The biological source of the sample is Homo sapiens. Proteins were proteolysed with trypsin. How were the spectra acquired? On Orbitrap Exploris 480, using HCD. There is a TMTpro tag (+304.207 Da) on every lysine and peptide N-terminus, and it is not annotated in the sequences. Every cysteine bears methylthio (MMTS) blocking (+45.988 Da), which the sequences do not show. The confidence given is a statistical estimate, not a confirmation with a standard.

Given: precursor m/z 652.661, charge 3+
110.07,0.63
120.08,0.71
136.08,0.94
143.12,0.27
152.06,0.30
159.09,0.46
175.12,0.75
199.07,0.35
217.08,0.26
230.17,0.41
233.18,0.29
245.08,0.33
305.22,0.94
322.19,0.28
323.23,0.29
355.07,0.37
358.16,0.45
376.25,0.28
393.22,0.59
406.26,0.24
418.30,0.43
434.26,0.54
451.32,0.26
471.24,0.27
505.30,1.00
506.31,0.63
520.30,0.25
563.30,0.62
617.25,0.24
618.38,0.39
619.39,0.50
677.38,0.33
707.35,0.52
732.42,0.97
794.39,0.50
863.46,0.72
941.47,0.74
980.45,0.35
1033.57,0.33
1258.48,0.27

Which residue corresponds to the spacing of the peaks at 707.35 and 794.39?
Between the peaks lies a gap of 87.04, matching serine (S), for which the residue mass is 87.03.

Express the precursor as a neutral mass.
The calculation (m/z − 1.00728) × 3 returns 1954.961 Da.

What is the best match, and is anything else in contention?
1. EESGSEGLDELIFAR, secure

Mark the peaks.
y1 175.12, y3 393.22, y4 506.31, y5 619.39, y7 863.46, y9 1033.57, b1 434.26, b2 563.30, b4 707.35, b5 794.39, b7 980.45, a1 406.26, LDE internal 358.16, LDEL internal 471.24, imm(F) 120.08, whole tag 305.22

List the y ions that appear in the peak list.
y1, y3, y4, y5, y7 and y9.

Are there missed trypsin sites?
Zero missed sites.

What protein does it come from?
Cytosolic non-specific dipeptidase (CNDP2, Q96KP4), residues 166 to 180.